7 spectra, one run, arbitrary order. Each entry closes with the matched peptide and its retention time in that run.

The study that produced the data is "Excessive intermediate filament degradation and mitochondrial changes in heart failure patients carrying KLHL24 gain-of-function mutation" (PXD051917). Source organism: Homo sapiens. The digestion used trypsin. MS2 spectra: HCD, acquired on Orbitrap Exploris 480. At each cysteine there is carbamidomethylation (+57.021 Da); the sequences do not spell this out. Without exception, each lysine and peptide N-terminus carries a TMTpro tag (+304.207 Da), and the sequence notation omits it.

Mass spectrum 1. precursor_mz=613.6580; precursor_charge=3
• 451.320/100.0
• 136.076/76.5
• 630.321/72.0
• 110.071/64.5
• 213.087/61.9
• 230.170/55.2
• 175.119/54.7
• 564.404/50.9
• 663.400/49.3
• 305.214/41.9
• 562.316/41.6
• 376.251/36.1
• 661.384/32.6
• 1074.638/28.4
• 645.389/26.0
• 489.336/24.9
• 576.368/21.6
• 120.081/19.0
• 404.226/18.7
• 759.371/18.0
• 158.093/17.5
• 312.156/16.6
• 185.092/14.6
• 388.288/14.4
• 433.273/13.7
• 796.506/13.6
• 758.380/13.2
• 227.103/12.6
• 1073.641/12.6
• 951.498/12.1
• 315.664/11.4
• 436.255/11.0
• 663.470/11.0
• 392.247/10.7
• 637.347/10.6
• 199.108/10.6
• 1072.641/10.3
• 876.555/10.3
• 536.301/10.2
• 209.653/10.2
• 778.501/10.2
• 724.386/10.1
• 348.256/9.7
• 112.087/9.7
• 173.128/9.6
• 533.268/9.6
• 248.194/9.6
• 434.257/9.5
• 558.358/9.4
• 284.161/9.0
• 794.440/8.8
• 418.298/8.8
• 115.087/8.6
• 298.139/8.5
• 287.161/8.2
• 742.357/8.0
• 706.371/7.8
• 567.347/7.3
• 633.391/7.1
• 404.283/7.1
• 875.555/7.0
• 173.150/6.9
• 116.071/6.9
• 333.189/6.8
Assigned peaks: 175.119 y1; 333.189 y3; 404.226 y4; 533.268 y5; 630.321 y6; 315.664 y6(2+); 758.380 y7; 376.251 b1; 489.336 b2; 576.368 b3; 663.400 b4; 794.440 b5; 158.093 y1-NH3; 558.358 b3-H2O; 645.389 b4-H2O; 348.256 a1; 298.139 int(PEA); 112.087 imm(R-NH3); 305.214 whole tag
Candidates, best first:
  ALSSMSSLQPEASAR | firm, 99%
Retention time: 86.1 min

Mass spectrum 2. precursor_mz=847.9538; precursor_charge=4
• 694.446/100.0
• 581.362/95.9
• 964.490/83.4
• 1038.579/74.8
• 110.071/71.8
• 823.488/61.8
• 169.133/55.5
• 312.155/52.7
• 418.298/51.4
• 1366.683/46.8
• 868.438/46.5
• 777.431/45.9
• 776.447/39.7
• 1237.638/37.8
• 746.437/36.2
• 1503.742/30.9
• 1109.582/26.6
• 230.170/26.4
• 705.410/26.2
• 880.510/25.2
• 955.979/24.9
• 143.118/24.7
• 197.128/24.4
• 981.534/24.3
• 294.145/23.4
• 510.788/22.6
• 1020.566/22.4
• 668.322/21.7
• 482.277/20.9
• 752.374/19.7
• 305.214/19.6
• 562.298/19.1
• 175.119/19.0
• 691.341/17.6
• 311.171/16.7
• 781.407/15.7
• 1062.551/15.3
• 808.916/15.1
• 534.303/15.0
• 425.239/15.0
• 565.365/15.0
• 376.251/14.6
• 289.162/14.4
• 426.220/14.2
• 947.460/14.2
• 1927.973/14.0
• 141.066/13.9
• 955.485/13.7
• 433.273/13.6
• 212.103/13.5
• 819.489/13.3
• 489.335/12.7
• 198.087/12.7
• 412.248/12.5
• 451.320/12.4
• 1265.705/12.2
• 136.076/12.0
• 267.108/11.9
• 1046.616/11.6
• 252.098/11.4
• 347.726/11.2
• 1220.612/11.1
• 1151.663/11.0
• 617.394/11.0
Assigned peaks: 175.119 y1; 289.162 y2; 426.220 y3; 668.322 y5; 781.407 y6; 868.438 y7; 1109.582 y9; 1237.638 y10; 1366.683 y11; 1503.742 y12; 752.374 y12(2+); 808.916 y13(2+); 1927.973 y16; 964.490 y16(2+); 1062.551 y18(2+); 418.298 b1; 581.362 b2; 694.446 b3; 823.488 b4; 880.510 b5; 1038.579 b7; 1151.663 b8; 1265.705 b9; 1220.612 y10-NH3; 955.485 y16-H2O(2+); 955.979 y16-NH3(2+); 1020.566 b7-H2O; 169.133 int(PV-CO); 197.128 int(PV); 212.103 int(NP); 267.108 int(HE); 311.171 int(NPV); 312.155 int(PVD); 425.239 int(PVDL); 562.298 int(PVDLH); 691.341 int(PVDLHE); 110.071 imm(H); 136.076 imm(Y); 305.214 whole tag
Candidates, best first:
  LYLEGTGINPVPVDLHEQQLSLNQHNR | firm, 99%
Retention time: 106.8 min

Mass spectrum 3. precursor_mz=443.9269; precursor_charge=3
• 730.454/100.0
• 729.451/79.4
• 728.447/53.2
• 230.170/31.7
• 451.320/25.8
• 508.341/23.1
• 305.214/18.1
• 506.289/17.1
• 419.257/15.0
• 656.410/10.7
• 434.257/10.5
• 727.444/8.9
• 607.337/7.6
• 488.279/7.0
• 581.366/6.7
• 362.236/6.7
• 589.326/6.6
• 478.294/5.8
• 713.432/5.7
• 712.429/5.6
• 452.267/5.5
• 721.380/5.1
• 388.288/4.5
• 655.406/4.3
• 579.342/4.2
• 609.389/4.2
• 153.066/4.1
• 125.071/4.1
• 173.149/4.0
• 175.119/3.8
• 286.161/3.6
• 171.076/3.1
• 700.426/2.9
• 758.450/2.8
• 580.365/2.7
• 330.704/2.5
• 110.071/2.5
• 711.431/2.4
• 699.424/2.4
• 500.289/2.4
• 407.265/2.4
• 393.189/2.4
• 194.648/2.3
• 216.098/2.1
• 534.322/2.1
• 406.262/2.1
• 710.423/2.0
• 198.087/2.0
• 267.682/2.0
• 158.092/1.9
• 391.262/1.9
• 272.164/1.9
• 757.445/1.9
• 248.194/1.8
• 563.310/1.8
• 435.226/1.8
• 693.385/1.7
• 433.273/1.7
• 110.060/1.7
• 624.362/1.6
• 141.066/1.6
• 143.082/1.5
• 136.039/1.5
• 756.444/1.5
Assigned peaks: 451.320 y1; 508.341 y2; 609.389 y3; 362.236 b1; 419.257 b2; 506.289 b3; 607.337 b4; 721.380 b5; 488.279 b3-H2O; 589.326 b4-H2O; 391.262 a2; 478.294 a3; 579.342 a4; 693.385 a5; 305.214 whole tag
Candidates, best first:
  GGSTNTGK | firm, 99%
Retention time: 44.9 min

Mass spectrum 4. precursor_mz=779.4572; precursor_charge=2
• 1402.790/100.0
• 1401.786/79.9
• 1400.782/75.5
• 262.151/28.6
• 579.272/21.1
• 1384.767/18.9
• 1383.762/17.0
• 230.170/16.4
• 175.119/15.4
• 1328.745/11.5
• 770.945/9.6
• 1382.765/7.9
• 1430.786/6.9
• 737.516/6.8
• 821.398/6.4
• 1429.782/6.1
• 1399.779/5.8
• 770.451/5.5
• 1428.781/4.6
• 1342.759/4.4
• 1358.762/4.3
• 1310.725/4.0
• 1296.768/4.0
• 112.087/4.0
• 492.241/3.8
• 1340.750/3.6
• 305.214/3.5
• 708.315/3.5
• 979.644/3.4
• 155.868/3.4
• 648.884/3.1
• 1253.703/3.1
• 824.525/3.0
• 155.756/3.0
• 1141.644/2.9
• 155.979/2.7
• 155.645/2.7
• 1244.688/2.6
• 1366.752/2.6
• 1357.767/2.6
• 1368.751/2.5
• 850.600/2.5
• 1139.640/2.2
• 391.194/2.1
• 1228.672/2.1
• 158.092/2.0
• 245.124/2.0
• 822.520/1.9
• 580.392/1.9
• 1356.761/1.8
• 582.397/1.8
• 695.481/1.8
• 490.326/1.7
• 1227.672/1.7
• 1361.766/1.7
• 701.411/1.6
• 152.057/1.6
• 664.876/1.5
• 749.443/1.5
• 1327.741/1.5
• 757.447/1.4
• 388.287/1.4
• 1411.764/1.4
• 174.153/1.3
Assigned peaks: 175.119 y1; 262.151 y2; 391.194 y3; 492.241 y4; 579.272 y5; 708.315 y6; 821.398 y7; 737.516 b1; 850.600 b2; 979.644 b3; 1296.768 b6; 648.884 b6(2+); 158.092 y1-NH3; 245.124 y2-NH3; 770.451 prec-H2O(2+); 770.945 prec-NH3(2+); 112.087 imm(R-NH3); 305.214 whole tag
Candidates, best first:
  KLESTESR | firm, 99%
Retention time: 54.6 min

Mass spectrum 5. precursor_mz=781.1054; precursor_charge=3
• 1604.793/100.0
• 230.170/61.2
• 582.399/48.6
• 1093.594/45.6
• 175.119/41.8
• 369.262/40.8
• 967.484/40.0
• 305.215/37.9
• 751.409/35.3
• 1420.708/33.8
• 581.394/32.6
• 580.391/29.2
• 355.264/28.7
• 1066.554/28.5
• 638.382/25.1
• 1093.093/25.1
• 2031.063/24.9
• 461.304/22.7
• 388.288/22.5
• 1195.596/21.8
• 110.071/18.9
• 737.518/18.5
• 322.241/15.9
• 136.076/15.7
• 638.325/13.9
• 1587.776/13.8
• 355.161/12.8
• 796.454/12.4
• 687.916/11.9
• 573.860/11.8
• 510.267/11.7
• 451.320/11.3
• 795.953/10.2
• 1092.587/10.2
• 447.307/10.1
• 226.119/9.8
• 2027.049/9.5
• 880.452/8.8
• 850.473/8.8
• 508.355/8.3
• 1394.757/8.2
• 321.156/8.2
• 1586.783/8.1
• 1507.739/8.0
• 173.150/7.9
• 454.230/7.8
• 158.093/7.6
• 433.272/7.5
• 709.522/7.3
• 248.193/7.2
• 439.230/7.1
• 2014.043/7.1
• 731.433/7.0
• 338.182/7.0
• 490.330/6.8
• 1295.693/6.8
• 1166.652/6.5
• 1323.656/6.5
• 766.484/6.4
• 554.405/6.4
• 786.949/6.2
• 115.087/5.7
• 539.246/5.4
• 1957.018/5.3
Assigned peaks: 175.119 y1; 338.182 y2; 439.230 y3; 510.267 y4; 638.325 y5; 751.409 y6; 880.452 y7; 967.484 y8; 1066.554 y9; 1195.596 y10; 1323.656 y11; 1420.708 y12; 1507.739 y13; 1604.793 y14; 737.518 b1; 369.262 b1(2+); 461.304 b3(2+); 573.860 b5(2+); 638.382 b6(2+); 687.916 b7(2+); 731.433 b8(2+); 795.953 b9(2+); 158.093 y1-NH3; 321.156 y2-NH3; 1586.783 y14-H2O; 1587.776 y14-NH3; 786.949 b9-H2O(2+); 709.522 a1; 226.119 int(PQ); 355.161 int(PQE); 454.230 int(PQEV); 539.246 int(PSPQE); 136.076 imm(Y); 305.215 whole tag; 796.454 b9(2+) M+1
Candidates, best first:
  KPSPQEVSELQATYR | firm, 99%
Retention time: 83.9 min

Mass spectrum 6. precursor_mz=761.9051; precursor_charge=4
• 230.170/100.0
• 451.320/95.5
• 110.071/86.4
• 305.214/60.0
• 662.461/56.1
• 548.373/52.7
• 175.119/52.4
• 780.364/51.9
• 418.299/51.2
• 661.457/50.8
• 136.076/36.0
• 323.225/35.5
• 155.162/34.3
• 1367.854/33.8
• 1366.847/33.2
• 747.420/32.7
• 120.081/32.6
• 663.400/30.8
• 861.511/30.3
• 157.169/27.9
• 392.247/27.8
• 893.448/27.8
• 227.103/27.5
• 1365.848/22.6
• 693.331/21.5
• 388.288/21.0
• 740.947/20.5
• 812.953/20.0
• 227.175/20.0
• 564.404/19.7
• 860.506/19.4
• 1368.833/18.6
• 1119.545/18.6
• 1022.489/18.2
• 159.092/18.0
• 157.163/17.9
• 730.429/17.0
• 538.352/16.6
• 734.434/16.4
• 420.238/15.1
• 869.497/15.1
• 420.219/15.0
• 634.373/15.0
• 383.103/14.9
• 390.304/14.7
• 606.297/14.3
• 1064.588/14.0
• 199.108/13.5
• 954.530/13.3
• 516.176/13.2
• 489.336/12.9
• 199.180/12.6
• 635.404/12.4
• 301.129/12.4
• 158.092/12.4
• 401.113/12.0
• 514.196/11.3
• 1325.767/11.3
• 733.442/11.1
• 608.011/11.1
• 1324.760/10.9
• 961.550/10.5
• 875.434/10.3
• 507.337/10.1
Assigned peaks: 175.119 y1; 420.219 y4; 606.297 y5; 693.331 y6; 780.364 y7; 893.448 y8; 1022.489 y9; 1119.545 y10; 420.238 b1; 634.373 b3; 733.442 b4; 961.550 b6; 812.953 b12(2+); 869.497 b13(2+); 158.092 y1-NH3; 875.434 y8-H2O; 954.530 b15-H2O(2+); 392.247 a1; 110.071 imm(H); 159.092 imm(W); 305.214 whole tag
Candidates, best first:
  DLTVLDHTRPTALTSPELSSWSASR | firm, 99%
Retention time: 102.7 min

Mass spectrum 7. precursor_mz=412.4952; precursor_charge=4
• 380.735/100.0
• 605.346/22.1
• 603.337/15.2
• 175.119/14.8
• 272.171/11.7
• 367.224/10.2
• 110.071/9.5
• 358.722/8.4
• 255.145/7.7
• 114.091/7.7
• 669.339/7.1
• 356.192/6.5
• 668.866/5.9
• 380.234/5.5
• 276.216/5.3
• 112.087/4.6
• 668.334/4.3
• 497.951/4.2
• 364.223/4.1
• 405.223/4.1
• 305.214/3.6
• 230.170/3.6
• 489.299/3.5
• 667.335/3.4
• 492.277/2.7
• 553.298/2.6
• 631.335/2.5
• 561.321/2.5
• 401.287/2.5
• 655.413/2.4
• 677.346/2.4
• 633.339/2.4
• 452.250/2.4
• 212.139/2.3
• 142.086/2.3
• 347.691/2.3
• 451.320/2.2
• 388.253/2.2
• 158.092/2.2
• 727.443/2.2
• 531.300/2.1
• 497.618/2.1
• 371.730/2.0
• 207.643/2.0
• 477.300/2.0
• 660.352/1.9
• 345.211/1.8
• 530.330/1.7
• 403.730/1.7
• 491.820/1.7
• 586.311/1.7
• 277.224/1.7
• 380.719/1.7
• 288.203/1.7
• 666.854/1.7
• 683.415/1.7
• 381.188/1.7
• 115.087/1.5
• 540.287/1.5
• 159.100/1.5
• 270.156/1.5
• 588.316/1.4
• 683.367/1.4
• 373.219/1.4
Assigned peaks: 175.119 y1; 272.171 y2; 347.691 y5(2+); 477.300 b3(2+); 364.223 b4(3+); 158.092 y1-NH3; 255.145 y2-NH3; 540.287 y4-NH3; 270.156 y4-H2O(2+); 677.346 y5-NH3; 110.071 imm(H); 112.087 imm(R-NH3); 305.214 whole tag
Candidates, best first:
  SKEHERPR | firm, 98%
Retention time: 33.1 min